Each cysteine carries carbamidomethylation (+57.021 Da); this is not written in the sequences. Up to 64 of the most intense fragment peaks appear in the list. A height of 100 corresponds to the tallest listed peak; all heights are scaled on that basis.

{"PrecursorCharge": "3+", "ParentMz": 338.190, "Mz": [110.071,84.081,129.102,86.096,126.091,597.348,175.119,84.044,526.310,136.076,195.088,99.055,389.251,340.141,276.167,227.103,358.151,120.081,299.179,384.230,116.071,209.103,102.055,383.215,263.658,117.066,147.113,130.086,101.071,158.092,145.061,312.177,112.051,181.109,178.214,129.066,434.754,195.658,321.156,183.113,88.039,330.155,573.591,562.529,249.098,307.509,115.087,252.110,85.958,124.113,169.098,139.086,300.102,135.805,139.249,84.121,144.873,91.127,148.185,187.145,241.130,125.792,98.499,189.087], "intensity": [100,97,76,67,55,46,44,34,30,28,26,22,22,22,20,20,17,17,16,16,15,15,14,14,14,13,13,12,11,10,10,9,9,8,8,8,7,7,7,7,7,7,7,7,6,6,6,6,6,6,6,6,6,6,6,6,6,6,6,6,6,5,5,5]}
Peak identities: y(1)+ +R 175.119 | y(2)+ +T 276.167 | y(3)+ +I 389.251 | y(4)+ +H 526.310 | y(4)++ 263.658 | y(5)+ +A 597.348 | y(5)++ 299.179 | y(1)-NH3+ 158.092 | imm K-NH3 84.081 | imm L/I 86.096 | imm H 110.071
Suggested sequence: [Acetyl]-GSTKAHITR
P(correct): 0.95
Lower-ranked matches: -
PTMs: acetylation on the N-terminus
Formula: C42H73N15O14
Monoisotopic mass: 1011.5461 Da
Explained intensity: 41%
Backbone bonds with an ion: 5 of 8
Observed mass: 1011.548 Da
Residues whose order the peaks leave open: G1-K4

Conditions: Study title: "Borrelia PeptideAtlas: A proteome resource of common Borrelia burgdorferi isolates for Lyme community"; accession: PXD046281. In terms of species, the sample is from Borreliella burgdorferi. Recorded for this sample: run type: fraction series; strain: B31-5A4; extract: total proteome, high pH reversed-phase fractionation; fraction: fraction 3.